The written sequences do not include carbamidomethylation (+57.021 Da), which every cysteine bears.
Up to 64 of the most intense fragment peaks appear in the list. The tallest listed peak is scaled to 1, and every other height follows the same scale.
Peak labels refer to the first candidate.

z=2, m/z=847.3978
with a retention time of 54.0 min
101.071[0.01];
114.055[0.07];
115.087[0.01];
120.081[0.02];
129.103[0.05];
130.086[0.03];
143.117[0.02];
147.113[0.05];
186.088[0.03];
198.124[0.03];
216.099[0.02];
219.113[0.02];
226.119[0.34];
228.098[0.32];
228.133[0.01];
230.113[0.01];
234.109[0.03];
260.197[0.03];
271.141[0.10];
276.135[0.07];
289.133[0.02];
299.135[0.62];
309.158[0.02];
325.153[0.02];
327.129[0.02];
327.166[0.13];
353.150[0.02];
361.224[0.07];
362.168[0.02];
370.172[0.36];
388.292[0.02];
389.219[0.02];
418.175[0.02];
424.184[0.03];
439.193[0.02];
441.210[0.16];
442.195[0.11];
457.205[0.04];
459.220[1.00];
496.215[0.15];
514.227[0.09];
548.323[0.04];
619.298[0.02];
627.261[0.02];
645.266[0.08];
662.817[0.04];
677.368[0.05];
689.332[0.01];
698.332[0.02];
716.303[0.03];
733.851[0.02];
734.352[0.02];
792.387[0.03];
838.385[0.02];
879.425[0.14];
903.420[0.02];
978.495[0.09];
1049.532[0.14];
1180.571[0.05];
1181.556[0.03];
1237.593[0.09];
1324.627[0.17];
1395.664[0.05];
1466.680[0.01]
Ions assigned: 147.11 (y1 +K) | 260.20 (y2 +L) | 388.29 (y3 +K) | 548.32 (y4 +C) | 677.37 (y5 +E) | 792.39 (y6 +D) | 879.43 (y7 +S) | 978.50 (y8 +V) | 1049.53 (y9 +A) | 1180.57 (y10 +M) | 1237.59 (y11 +G) | 619.30 (y11²⁺) | 1324.63 (y12 +S) | 662.82 (y12²⁺) | 1395.66 (y13 +A) | 698.33 (y13²⁺) | 733.85 (y14²⁺ +A) | 114.06 (b1 +[+42.0106]-A) | 228.10 (b2 +N) | 299.14 (b3 +A) | 370.17 (b4 +A) | 457.21 (b5 +S) | 514.23 (b6 +G) | 645.27 (b7 +M) | 716.30 (b8 +A) | 129.10 (y1-H2O) | 130.09 (y1-NH3) | 689.33 (y13-H2O²⁺) | 353.15 (b4-NH3) | 439.19 (b5-H2O) | 496.22 (b6-H2O) | 627.26 (b7-H2O) | 271.14 (a3) | 186.09 (int(NA)) | 216.10 (int(ASG)) | 230.11 (int(AAS)) | 289.13 (int(CK)) | 418.18 (int(ECK)) | 734.35 (y14²⁺ M+1)
Putative IDs:
1) [+42.0106]-ANAASGMAVSDECKLK [very strong]
Elemental formula: C68H116N20O26S2 | Calculated mass: 1692.7811 Da | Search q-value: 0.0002 | Protein: ADF-H domain-containing protein (AXG93_2727s1120, A0A176VEX0) | Position in protein: 50-65 | Measured neutral mass: 1692.781 Da | Residues whose order the peaks leave open: none

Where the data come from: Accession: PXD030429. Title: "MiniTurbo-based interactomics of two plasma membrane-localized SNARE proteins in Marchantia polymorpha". The sample was obtained from Marchantia polymorpha. Proteins were digested with trypsin. Tandem mass spectra were obtained on Q Exactive by means of HCD fragmentation.